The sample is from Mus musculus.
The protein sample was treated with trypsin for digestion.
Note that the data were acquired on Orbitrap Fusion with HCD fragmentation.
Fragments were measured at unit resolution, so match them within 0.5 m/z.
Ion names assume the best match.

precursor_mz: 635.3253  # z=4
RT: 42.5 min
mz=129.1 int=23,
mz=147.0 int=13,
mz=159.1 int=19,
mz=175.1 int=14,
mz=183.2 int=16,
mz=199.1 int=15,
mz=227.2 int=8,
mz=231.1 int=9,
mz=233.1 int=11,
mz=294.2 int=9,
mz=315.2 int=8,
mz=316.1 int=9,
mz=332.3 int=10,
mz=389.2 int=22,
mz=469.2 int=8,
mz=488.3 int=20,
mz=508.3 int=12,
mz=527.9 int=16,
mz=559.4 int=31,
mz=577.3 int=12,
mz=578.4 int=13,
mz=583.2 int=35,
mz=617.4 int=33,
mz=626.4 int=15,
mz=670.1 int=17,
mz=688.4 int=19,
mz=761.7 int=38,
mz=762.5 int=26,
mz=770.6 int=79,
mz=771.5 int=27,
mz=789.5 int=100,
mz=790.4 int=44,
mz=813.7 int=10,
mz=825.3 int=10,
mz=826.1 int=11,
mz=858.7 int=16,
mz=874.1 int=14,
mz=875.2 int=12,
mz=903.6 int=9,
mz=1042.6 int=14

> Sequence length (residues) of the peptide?
It has 25 residues.

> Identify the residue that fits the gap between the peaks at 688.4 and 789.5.
The gap amounts to 101.1; the matching residue is threonine (T) at residue mass 101.0.

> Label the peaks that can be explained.
* 332.3 = y3
* 389.2 = y4
* 488.3 = y5
* 559.4 = y6
* 688.4 = y7
* 789.5 = y8
* 175.1 = b2
* 670.1 = b13^2+
* 770.6 = b15^2+
* 129.1 = y1-H2O
* 315.2 = y3-NH3
* 761.7 = b15-H2O^2+
* 147.0 = y1 or a2
* 790.4 = y8 M+1

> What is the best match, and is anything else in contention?
* SSSNAHVEDKVLASNPITEAVGNAK	secure, 99%